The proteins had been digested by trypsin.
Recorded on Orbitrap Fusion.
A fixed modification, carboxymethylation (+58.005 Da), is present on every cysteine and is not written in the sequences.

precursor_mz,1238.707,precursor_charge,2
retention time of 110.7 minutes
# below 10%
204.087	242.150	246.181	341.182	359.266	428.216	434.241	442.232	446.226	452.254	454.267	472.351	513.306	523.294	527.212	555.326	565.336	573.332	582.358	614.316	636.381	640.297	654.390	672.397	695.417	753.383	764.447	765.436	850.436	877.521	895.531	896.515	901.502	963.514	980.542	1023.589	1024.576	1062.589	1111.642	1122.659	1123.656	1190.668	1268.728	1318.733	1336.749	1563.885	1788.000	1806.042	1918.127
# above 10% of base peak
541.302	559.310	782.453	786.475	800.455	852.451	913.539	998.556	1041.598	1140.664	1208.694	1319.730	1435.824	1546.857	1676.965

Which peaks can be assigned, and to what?
y2 +VK = 246.181, y3 +L = 359.266, y4 +L = 472.351, y7 +GQE = 786.475, y8 +N(+0.98) = 901.502, y9 +P = 998.556, y10 +L = 1111.642, y11 +P = 1208.694, y12 +Q = 1336.749, y13 +V = 1435.824, y14 +Q = 1563.885, y15 +L = 1676.965, b5 = 446.226, b6 +I = 559.310, b7 +L = 672.397, b8 +Q = 800.455, b9 +L = 913.539, b10 +Q = 1041.598, b11 +V = 1140.664, b12 +Q = 1268.728, y9-H2O = 980.542, y12-H2O = 1318.733, y12-NH3 = 1319.730, y14-NH3 = 1546.857, y16-NH3 = 1788.000, b4-H2O = 341.182, b5-H2O = 428.216, b6-H2O = 541.302, b7-H2O = 654.390, b9-H2O = 895.531, b9-NH3 = 896.515, b10-H2O = 1023.589, b10-NH3 = 1024.576, b11-H2O = 1122.659, LQ internal = 242.150, PN(+0.98)GQE internal = 527.212, PN(+0.98)GQEL internal = 640.297, b11-H2O iso1 = 1123.656

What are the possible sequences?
{"VTSASILQLQVQPLPN(+0.98)GQELLVK": "99%"}